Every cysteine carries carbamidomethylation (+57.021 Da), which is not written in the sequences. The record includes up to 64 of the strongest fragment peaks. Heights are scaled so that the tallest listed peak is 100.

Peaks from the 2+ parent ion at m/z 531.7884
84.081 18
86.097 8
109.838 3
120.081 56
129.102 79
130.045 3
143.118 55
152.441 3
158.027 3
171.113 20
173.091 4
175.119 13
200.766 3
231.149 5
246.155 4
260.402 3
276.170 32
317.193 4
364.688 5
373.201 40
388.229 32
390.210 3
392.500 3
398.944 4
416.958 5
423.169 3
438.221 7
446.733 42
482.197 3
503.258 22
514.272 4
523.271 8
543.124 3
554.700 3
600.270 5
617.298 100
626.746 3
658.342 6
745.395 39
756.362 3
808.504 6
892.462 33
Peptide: GIFKNDAAAR
Assignment confidence: 0.99
Also possible: -
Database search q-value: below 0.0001
Source protein: GTP cyclohydrolase 1 (folE, A0ABM5LY39)
Organism: Bacillus atrophaeus
Stretches of unproven order: G1-I2
Fragment matches: 175.119 y1; 246.155 y2; 317.193 y3; 388.229 y4; 503.258 y5; 617.298 y6; 745.395 y7; 373.201 y7²⁺; 892.462 y8; 446.733 y8²⁺; 171.113 b2; 600.270 y6-NH3; 438.221 y8-NH3²⁺; 364.688 b7-H2O²⁺; 143.118 a2; 523.271 p-NH3²⁺; 276.170 int(FK); 390.210 int(FKN); 84.081 imm. K-NH3; 86.097 imm. L/I; 120.081 imm. F

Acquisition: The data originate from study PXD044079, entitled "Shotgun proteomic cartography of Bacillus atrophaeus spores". Sample species: Bacillus atrophaeus ATCC 9372. Conditions of this sample: strain: ATCC 9372; material: spores; extract: SDS-PAGE single band, trypsin digest. Digested with trypsin. Instrument of acquisition: Q Exactive HF.